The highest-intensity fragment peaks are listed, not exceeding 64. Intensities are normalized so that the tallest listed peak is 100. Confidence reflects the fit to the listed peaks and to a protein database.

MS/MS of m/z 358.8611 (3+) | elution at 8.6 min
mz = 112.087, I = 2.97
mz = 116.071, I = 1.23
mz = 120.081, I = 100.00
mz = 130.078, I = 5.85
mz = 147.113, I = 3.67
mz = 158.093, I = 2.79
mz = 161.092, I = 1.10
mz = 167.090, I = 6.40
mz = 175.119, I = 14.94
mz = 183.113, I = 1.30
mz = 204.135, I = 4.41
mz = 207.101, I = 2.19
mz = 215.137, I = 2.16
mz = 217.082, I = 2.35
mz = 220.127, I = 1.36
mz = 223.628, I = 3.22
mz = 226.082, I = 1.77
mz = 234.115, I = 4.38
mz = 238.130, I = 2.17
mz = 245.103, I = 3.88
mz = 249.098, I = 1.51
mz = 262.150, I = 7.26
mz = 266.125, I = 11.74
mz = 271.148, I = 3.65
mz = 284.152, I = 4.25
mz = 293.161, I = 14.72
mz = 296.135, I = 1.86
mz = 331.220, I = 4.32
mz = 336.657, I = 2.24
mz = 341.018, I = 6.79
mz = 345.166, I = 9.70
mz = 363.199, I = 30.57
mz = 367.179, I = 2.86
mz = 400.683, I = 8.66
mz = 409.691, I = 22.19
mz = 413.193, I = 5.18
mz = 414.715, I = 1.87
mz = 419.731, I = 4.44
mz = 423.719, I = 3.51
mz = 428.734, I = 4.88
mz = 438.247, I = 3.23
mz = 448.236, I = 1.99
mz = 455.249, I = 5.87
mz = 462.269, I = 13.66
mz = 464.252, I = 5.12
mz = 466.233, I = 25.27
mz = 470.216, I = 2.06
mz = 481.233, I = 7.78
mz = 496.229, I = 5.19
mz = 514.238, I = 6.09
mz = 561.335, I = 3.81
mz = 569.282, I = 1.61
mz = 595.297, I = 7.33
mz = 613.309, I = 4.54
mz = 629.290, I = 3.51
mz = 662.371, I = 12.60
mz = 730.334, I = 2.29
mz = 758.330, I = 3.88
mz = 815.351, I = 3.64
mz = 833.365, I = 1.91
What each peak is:
y1 175.119
y2 262.150
y3 363.199
y4 462.269
y5 561.335
y7++ 428.734
y8++ 464.252
b3 413.193
b3++ 207.101
b4 514.238
b5 613.309
y1-NH3 158.093
y7-H2O++ 419.731
y8-H2O++ 455.249
b4-H2O 496.229
b5-H2O 595.297
internal AH[Carbamidomethyl]-CO 238.130
internal AH[Carbamidomethyl] 266.125
internal H[Carbamidomethyl]T 296.135
R-NH3 immonium 112.087
F immonium 120.081
ID: FAH[Carbamidomethyl]TVVTSR
Estimated probability: 90%
Modified residues: carbamidomethylation on H3 | Elemental formula: C47H75N15O14 | Mass error: -0.3 ppm | Bond coverage: 8 of 8 | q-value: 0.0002 | Protein: Inter-alpha-trypsin inhibitor heavy chain H4 (ITIH4, Q14624) | Residues: 48-56 | Observed mass: 1073.561 Da | Order not shown by the fragments: none

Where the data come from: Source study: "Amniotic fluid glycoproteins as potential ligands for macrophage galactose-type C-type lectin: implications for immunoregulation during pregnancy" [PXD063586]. Sample organism: Homo sapiens. The protein sample was treated with trypsin for digestion. The spectra were recorded on Orbitrap Exploris 480.